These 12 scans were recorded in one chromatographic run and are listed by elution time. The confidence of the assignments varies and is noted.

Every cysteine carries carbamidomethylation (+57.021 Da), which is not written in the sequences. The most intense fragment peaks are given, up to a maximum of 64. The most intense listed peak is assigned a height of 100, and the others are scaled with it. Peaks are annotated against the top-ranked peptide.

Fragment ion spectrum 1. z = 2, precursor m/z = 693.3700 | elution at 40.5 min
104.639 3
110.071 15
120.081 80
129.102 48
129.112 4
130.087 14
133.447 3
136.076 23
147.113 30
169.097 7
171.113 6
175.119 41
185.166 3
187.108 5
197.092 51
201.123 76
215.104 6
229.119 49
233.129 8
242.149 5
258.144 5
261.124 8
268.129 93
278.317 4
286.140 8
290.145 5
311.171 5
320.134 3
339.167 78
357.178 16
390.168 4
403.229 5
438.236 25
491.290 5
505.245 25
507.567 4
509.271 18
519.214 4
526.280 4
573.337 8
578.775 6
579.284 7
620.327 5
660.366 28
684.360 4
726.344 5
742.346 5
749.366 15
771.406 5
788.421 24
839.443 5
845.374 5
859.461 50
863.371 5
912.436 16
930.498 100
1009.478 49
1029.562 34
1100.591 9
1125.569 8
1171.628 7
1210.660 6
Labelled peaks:
175.119  y1 +R
290.145  y2 +D
403.229  y3 +L
573.337  y5 +GI
660.366  y6 +S
788.421  y7 +Q
859.461  y8 +A
930.498  y9 +A
1029.562  y10 +V
1100.591  y11 +A
1171.628  y12 +A
215.104  b2 +(+42.01)-TA
286.140  b3 +A
357.178  b4 +A
771.406  y7-NH3
197.092  b2-H2O
268.129  b3-H2O
339.167  b4-H2O
438.236  b5-H2O
509.271  b6-H2O
187.108  a2
258.144  a3
684.360  prec-H2O 2+
171.113  int AV
201.123  int LD-CO
229.119  int LD
242.149  int AAV
129.112  imm(R)
Call: (+42.01)-TAAAVAAQSGILDR
Match confidence: 0.45
Neutral mass: 1384.725 Da

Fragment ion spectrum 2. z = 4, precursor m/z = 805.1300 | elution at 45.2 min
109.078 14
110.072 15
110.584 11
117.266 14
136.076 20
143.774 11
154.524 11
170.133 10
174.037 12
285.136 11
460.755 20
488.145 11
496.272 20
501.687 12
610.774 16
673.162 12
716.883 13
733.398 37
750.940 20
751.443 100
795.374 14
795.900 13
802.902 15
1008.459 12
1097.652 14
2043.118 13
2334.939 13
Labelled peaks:
733.398  y6
1008.459  y8 +CD
610.774  y10 2+ +PD
460.755  b8 2+
496.272  b9 2+ +A
716.883  b13 2+
802.902  b15 2+ +DG
488.145  int DPDC
110.072  imm(H)
136.076  imm(Y)
Call: TLVRPSEHALVDNDGLYDPDCDPEGRFK picked at isotope +2
Match confidence: 0.85
Protein: Tumor-associated calcium signal transducer 2 (TACSTD2, P09758) | Species: Homo sapiens | Neutral mass: 3216.491 Da (M+2 peak) | Residues the ladder does not order: T1-H8, L10-N13, D14-G15, L16-D18, P19-D20, C21-D22, P23-K28

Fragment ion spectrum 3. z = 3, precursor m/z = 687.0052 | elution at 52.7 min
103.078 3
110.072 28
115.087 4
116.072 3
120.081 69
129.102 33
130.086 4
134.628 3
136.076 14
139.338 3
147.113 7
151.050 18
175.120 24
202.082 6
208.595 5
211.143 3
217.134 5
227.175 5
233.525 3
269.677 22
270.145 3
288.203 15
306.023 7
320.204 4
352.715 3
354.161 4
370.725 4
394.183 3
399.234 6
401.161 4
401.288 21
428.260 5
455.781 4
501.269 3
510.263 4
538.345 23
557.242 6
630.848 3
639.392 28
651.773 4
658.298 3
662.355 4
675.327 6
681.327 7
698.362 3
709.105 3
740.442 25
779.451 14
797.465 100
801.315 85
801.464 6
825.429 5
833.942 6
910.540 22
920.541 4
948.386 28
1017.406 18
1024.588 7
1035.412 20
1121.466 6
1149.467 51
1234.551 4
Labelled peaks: none
Call: unknown
Neutral mass: 2057.994 Da

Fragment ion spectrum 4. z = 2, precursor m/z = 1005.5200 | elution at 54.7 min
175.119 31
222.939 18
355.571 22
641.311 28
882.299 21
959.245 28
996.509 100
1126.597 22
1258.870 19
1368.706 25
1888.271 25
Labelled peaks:
175.119  y1 +R
641.311  y5
996.509  y8 +LIE
1126.597  b10
1368.706  b12 +IE
Call: RAVAENQPFLIEAMTYR picked at isotope +1
Match confidence: 0.80
Neutral mass: 2009.025 Da (M+1 peak)

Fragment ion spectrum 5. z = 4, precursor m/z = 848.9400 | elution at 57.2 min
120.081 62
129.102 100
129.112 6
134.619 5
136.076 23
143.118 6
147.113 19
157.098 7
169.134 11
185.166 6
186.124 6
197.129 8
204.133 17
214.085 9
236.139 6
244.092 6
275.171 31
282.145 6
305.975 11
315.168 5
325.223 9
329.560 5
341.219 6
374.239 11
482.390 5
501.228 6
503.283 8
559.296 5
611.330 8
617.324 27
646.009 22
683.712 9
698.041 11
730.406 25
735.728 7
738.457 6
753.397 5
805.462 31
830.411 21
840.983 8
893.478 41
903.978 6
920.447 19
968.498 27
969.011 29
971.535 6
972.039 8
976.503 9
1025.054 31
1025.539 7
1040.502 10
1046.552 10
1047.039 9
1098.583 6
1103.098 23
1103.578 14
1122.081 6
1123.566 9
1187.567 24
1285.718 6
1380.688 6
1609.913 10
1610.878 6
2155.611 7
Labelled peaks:
147.113  y1 +K
204.133  y2 +G
275.171  y3 +A
374.239  y4 +V
503.283  y5 +E
617.324  y6 +N
730.406  y7 +L
893.478  y8 +Y
1040.502  y9 +M(+15.99)
1187.567  y10 +F
157.098  b2 +GV
341.219  b7 2+
1046.552  b20 2+
698.041  b20 3+
1103.098  b21 2+ +L
735.728  b21 3+
186.124  y2-H2O
976.503  y9-CH4SO
236.139  b3-H2O
129.102  a2
169.134  int VP-CO
197.129  int VP
244.092  int NE
315.168  int VTN
325.223  int PVK
120.081  imm(F)
136.076  imm(Y)
Call: GVPVKVTNVKDGTTHQTSLELFM(+15.99)YLNEVAGK picked at isotope +1
Match confidence: 0.65
Not ruled out: GVPVKVTN(+0.98)VKDGTTHQTSLELFM(+15.99)YLNEVAGK (confidence 0.20)
Protein: Argininosuccinate synthase (ASS1, P00966) | Species: Homo sapiens | Neutral mass: 3391.731 Da (M+1 peak)

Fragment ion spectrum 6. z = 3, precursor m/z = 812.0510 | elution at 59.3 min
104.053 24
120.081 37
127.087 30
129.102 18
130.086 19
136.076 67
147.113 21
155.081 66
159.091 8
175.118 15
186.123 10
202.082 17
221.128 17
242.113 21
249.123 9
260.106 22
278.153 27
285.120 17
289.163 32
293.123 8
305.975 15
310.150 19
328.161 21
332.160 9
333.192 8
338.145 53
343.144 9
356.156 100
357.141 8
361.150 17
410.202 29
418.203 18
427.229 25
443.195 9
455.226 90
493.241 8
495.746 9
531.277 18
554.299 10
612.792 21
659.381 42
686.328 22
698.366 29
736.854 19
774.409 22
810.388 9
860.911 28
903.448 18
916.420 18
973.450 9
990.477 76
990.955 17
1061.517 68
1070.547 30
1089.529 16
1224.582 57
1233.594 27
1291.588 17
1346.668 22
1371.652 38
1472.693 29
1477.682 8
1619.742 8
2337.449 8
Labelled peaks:
175.118  y1 +R
289.163  y2 +N
418.203  y3 +E
659.381  y5 +KL
774.409  y6 +D
903.448  y7 +E
990.477  y8 +S
495.746  y8 2+
1061.517  y9 +A
1224.582  y10 +Y
612.792  y10 2+
1371.652  y11 +F
686.328  y11 2+
1472.693  y12 +T
736.854  y12 2+
1619.742  y13 +F
810.388  y13 2+
860.911  y14 2+ +T
155.081  b2 +(+26.02)-AG
242.113  b3 +S
356.156  b4 +N
455.226  b5 +V
973.450  y8-NH3
916.420  y15-NH3 2+
338.145  b4-H2O
127.087  a2
328.161  a4
427.229  a5
202.082  int SN
221.128  int TF-CO
249.123  int TF
260.106  int MQ
343.144  int MQT-H2O
361.150  int MQT
104.053  imm(M)
120.081  imm(F)
136.076  imm(Y)
Call: (+26.02)-AGSNVMQTFTFYASEDKLENR
Match confidence: 0.90
Protein: Betaine--homocysteine S-methyltransferase 1 (BHMT, Q93088) | Species: Homo sapiens | Neutral mass: 2433.131 Da | Residues the ladder does not order: A1-G2, M6-Q7, K17-L18

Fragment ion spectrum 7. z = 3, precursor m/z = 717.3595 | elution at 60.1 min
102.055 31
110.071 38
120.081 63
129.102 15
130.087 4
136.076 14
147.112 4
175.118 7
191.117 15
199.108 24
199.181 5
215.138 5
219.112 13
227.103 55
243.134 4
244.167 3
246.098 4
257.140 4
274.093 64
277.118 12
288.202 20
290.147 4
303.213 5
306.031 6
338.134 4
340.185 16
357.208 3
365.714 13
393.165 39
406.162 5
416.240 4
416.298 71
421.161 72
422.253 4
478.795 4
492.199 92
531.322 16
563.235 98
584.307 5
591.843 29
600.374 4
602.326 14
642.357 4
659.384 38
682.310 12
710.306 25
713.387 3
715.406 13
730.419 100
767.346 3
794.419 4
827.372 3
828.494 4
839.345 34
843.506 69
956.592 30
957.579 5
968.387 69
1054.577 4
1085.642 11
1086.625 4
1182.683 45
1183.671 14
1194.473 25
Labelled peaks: none
Call: no peptide assigned
Neutral mass: 2149.057 Da

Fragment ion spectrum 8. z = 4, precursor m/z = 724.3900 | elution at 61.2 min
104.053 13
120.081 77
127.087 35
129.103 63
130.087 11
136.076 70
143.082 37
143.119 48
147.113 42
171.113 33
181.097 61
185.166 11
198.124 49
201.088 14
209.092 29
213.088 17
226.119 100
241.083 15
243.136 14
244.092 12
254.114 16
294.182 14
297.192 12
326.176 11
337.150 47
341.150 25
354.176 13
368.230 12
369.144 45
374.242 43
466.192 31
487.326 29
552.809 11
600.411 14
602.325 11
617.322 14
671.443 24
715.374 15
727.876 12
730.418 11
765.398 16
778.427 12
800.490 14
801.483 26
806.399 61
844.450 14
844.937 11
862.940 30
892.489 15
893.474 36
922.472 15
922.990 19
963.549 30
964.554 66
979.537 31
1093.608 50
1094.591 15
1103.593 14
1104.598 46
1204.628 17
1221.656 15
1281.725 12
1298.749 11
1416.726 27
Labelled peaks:
147.113  y1 +K
1103.593  y10
979.537  y17 2+
806.399  b7
1204.628  b10 +ERL
778.427  b13 2+ +LHT
129.103  y1-H2O
130.087  y1-NH3
892.489  y16-H2O 2+
104.053  imm(M)
136.076  imm(Y)
1104.598  y10 13C
Call: KLSEAYNERLLHTPHNPISLAM(+15.99)TLK picked at isotope +2
Match confidence: 0.30
Not ruled out: KLSEAYNERLLHTPHN(+0.98)PISLAM(+15.99)TLK picked at isotope +1 (confidence 0.15)
Neutral mass: 2893.531 Da (M+2 peak)

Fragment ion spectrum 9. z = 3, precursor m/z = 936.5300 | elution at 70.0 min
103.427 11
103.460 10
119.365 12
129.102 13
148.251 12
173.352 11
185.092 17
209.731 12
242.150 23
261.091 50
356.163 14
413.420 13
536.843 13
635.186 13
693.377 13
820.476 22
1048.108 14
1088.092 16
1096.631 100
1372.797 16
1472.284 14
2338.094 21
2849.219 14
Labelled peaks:
1372.797  y12
1048.108  y19 2+
1096.631  y20 2+ +P
261.091  b2 +EM
129.102  y1-H2O
1088.092  y20-NH3 2+
356.163  b3-H2O
242.150  int IQ
Call: EMIQLPGARPILDPVDFLGLQDKIK picked at isotope +1
Match confidence: 0.60
Neutral mass: 2806.568 Da (M+1 peak)

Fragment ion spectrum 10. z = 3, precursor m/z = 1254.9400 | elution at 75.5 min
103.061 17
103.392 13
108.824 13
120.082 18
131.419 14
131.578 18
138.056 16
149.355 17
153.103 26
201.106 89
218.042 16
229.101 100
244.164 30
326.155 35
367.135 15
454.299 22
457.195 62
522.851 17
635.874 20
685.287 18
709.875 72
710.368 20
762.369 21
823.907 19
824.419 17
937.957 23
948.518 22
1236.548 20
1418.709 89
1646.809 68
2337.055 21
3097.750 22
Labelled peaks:
244.164  y2 +PK
454.299  y4 +PL
948.518  y8
1418.709  y13
709.875  y13 2+
1646.809  y15 +PM
823.907  y15 2+
937.957  y17 2+ +PM
685.287  int PMPMPM
120.082  imm(F)
Call: GGSGGFTAPVGGPDGTVPM(+15.99)PMPMPMPSANTPFSYPLPK picked at isotope +2
Match confidence: 0.30
Not ruled out: GGSGGFTAPVGGPDGTVPMPM(+15.99)PMPMPSANTPFSYPLPK picked at isotope +2 (confidence 0.25)
Neutral mass: 3761.798 Da (M+2 peak)

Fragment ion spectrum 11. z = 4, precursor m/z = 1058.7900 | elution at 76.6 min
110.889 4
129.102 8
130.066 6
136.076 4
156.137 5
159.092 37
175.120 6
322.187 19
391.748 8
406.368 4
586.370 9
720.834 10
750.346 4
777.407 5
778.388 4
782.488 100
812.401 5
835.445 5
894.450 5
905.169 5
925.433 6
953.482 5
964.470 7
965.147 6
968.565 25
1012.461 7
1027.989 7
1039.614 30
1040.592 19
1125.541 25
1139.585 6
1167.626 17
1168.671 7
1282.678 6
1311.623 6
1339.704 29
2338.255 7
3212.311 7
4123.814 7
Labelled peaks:
175.120  y1 +R
586.370  y5
782.488  y7 +PV
391.748  y7 2+
968.565  y8 +W
1039.614  y9 +A
1282.678  y12 +DGA
1339.704  y13 +G
1167.626  y22 2+
925.433  b9
1012.461  b10 +S
1125.541  b11 +L
1311.623  b12 +W
720.834  b13 2+ +E
778.388  b21 3+
964.470  b26 3+
812.401  b15-NH3 2+
159.092  imm(W)
Call: GDARPAEIDSLWEISKQIEGHTICALGDGAAWPVQGLIR picked at isotope +2
Match confidence: 0.80
Not ruled out: GDARPAEIDSLWEISKQ(+0.98)IEGHTICALGDGAAWPVQGLIR picked at isotope +1 (confidence 0.10)
Protein: NADH dehydrogenase [ubiquinone] flavoprotein 1, mitochondrial (NDUFV1, P49821) | Species: Homo sapiens | Neutral mass: 4231.131 Da (M+2 peak)

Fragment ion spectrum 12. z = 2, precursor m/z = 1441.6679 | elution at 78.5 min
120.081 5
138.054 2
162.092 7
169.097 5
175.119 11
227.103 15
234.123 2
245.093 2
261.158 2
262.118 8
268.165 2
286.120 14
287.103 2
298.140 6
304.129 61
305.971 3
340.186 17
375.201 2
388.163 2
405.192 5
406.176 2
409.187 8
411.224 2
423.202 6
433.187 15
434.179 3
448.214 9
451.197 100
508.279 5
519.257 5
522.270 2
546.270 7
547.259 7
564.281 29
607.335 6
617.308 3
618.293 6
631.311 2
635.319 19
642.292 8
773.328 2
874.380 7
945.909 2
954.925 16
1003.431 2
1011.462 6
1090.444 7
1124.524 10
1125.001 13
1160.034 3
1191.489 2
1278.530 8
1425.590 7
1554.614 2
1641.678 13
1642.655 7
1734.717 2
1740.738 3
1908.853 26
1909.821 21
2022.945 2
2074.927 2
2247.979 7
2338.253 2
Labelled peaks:
175.119  y1 +R
448.214  y4 +SAD
642.292  y6 +GH
773.328  y7 +M
874.380  y8 +T
1003.431  y9 +E
1090.444  y10 +S
1191.489  y11 +T
1278.530  y12 +S
1425.590  y13 +F
1641.678  y15 +SE
1740.738  y16 +V
1908.853  y18 +PA
954.925  y18 2+
1011.462  y19 2+ +L
2247.979  y21 +PE
1124.524  y21 2+
1160.034  y22 2+ +A
304.129  b2 +(+42.01)-FN
451.197  b3 +F
564.281  b4 +L
635.319  b5 +A
945.909  y18-H2O 2+
286.120  b2-H2O
287.103  b2-NH3
433.187  b3-H2O
434.179  b3-NH3
546.270  b4-H2O
547.259  b4-NH3
617.308  b5-H2O
618.293  b5-NH3
162.092  a1
423.202  a3
169.097  int AP
227.103  int PE
234.123  int NF-CO
261.158  int FL
262.118  int NF
268.165  int PAV
298.140  int APE
340.186  int PEL
375.201  int NFL
411.224  int LAPE
508.279  int PELPA
631.311  int PAVSEF
120.081  imm(F)
Call: (+42.01)-FNFLAPELPAVSEFSTSETMGHSADR
Match confidence: 0.80
Neutral mass: 2881.321 Da

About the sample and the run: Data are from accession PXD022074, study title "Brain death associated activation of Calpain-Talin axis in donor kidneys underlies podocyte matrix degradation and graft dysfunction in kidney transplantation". The sample was taken from Homo sapiens. Experimental condition: run type: fraction series; material: kidney cortex biopsy, pooled; fraction: gel slice 14. Digested with trypsin. The measurements were made on Q Exactive HF.